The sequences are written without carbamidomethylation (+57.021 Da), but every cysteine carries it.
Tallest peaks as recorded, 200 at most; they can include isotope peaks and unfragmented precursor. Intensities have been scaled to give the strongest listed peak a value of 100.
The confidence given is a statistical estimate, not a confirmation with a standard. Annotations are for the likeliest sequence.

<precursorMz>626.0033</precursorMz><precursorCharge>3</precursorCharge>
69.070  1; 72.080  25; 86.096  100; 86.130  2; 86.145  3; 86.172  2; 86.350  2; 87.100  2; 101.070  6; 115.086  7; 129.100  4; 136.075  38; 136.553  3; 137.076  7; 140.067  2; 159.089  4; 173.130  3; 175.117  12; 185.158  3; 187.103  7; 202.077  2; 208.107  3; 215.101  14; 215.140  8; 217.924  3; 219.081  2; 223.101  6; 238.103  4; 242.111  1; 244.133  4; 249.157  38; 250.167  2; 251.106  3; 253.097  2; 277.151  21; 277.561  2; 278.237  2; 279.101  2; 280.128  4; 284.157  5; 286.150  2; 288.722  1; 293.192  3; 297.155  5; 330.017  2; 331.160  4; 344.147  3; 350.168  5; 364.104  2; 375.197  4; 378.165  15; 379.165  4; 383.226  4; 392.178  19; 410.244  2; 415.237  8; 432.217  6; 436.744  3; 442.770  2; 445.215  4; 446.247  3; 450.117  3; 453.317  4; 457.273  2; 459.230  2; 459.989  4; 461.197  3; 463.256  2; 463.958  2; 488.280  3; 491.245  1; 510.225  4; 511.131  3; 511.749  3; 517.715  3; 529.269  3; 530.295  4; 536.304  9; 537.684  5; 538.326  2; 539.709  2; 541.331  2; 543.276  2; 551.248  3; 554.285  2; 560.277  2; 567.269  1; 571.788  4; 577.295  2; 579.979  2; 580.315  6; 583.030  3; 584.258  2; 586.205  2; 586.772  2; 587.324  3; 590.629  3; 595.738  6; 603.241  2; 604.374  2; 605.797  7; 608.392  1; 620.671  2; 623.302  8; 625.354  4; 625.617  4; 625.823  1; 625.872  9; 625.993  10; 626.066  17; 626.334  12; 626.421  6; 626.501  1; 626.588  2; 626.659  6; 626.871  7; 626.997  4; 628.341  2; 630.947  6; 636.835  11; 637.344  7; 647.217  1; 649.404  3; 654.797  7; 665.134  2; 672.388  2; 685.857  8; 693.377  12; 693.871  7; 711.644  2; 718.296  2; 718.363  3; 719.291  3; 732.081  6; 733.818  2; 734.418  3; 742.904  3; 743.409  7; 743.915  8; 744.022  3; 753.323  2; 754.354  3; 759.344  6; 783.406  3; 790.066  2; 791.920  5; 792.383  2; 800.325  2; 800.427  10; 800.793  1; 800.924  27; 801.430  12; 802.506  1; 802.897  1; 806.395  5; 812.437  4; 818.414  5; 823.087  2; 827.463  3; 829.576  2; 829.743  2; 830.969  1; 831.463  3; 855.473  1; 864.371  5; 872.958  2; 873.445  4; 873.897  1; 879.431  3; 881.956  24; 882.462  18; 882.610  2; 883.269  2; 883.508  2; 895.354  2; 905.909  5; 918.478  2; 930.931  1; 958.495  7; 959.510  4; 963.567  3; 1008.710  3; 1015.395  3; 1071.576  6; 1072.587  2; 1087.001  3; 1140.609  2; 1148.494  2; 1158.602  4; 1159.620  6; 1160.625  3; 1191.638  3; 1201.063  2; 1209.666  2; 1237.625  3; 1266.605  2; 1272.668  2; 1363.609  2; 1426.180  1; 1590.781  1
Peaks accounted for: 175.117 y_1, 415.237 y_6 2+, 958.495 y_7, 1071.576 y_8, 536.304 y_8 2+, 1158.602 y_9, 1272.668 y_10, 636.835 y_10 2+, 693.377 y_11 2+, 742.904 y_12 2+, 800.427 y_13 2+, 881.956 y_14 2+, 277.151 b_2, 392.178 b_3, 491.245 b_4, 718.363 b_6, 918.478 b_8, 812.437 y_6-NH3, 1140.609 y_9-H2O, 791.920 y_13-NH3 2+, 872.958 y_14-H2O 2+, 873.445 y_14-NH3 2+, 249.157 a_2, 215.101 internal-DV, 378.165 internal-YDV, 72.080 imm. V, 86.096 imm. L/I, 101.070 imm. Q, 136.075 imm. Y, 137.076 imm. Y isotope, 379.165 internal-YDV isotope, 882.462 y_14 2+ isotope, 1072.587 y_8 isotope
Proposed peptide: IYDVLNSLEQYHLIR
Conf.: very high, 99%
Runners-up: nothing close
Mods: none; Elemental formula: C86H134N22O25; Monoisotopic mass: 1874.9890 Da; Precursor error: -0.5 ppm; Explained intensity: 42%; Bonds covered: 10 of 14; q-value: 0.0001

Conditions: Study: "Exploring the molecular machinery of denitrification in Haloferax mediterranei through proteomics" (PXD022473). Organism: Haloferax mediterranei ATCC 33500. Recorded for this sample: strain: R-4 (ATCC 33500); material: membrane fraction (detergent micelles); genotype: wild type; treatment: anaerobic with 50 mM nitrate (denitrifying); time: 6 days anaerobic incubation; medium: 20% salt water with 0.5% yeast extract; extract: Triton X-100 solubilised membrane proteins; method: reversed-phase peptide LC, positive ESI QTOF, Auto MS/MS. Digestion was done with trypsin. MS2 fragmentation method: CID.